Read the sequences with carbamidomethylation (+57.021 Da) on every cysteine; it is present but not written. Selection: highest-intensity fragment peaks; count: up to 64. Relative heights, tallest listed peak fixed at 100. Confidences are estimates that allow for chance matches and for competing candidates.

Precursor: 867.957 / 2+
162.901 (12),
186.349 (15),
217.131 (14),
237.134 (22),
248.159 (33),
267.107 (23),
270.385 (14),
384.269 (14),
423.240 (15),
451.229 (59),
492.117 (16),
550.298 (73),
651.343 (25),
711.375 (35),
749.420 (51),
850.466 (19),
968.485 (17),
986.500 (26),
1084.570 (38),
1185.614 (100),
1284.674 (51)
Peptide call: AIEHVTSFTPFGSITK
Probability: 0.90
Elemental formula: C80H123N19O24
Explained intensity: 85%
Cleavages seen: 7 of 15
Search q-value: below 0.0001
Source protein: mannose-1-phosphate guanylyltransferase (xanB, O66852)
Protein positions: 344-359
Order taken from the database: A1-E3, S7-F8, P10-I14, T15-K16
Labelled peaks:
162.901 (12) unassigned,
186.349 (15) unassigned,
217.131 (14) unassigned,
237.134 (22) internal HV,
248.159 (33) y2,
267.107 (23) internal EH,
270.385 (14) unassigned,
384.269 (14) unassigned,
423.240 (15) unassigned,
451.229 (59) b4,
492.117 (16) unassigned,
550.298 (73) b5,
651.343 (25) b6,
711.375 (35) y13++,
749.420 (51) y7,
850.466 (19) y8,
968.485 (17) b9-H2O,
986.500 (26) b9,
1084.570 (38) y10,
1185.614 (100) y11,
1284.674 (51) y12

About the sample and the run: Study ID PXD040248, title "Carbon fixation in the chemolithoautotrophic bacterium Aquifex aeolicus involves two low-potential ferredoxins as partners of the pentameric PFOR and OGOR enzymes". The sample was prepared from Aquifex aeolicus. Recorded for this sample: strain: VF5; material: cells; medium: SME mineral medium with H2/CO2 and thiosulfate; time: late exponential phase; extract: soluble fraction. The proteins were cleaved with trypsin. Spectra were acquired by HCD fragmentation; the instrument was Q Exactive.